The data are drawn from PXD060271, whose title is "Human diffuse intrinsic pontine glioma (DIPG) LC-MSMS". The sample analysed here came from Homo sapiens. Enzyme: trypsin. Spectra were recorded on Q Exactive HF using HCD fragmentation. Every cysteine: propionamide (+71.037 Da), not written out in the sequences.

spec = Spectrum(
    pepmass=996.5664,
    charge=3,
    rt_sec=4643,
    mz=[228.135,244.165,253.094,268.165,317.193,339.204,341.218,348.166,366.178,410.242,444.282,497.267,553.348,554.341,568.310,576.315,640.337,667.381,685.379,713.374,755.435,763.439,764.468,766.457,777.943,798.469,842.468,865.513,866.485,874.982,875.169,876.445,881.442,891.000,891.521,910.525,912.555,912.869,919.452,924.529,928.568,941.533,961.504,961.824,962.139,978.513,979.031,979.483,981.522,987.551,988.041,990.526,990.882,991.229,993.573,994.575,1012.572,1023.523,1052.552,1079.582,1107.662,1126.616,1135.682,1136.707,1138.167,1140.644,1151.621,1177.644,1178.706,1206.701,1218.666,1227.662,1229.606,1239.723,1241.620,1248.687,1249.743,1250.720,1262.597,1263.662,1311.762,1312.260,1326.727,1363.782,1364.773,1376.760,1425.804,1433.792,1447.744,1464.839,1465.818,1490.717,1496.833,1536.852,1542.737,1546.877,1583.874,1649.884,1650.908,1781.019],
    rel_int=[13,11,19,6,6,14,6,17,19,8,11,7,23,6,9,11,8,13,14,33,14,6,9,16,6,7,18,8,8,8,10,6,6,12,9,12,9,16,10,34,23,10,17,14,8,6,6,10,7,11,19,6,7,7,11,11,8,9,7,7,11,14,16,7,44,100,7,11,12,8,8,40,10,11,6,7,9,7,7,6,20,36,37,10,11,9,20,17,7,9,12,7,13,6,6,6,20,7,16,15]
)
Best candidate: HDLPLHPAVVKPHLGHVPDYLVPPALR
Conf.: almost certain, 99%
Monoisotopic mass: 2986.6658 Da
Precursor mass error: +3.9 ppm
Matched intensity: 43%
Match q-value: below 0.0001
From protein: Probable ATP-dependent RNA helicase DDX56 (DDX56, Q9NY93)
Neutral mass: 2986.677 Da
Fragment ions: b2 (253.094), int. PAV (268.165), b3-H2O (348.166), b3 (366.178), y5 (553.348), b5 (576.315), a6 (685.379), b6 (713.374), b14++ (777.943), y15++ (842.468), b16-NH3++ (866.485), b16++ (874.982), y16++ (891.000), b17++ (924.529), y8 (928.568), p-NH3+++ (990.882), b10 (1079.582), y21++ (1138.167), y10 (1140.644), y22++ (1206.701), y11 (1239.723), y24++ (1311.762), y24++ isotope (1312.260), y12 (1376.760), y26++ (1425.804), y13 (1433.792), b14-H2O (1536.852), y14 (1546.877), y16 (1781.019)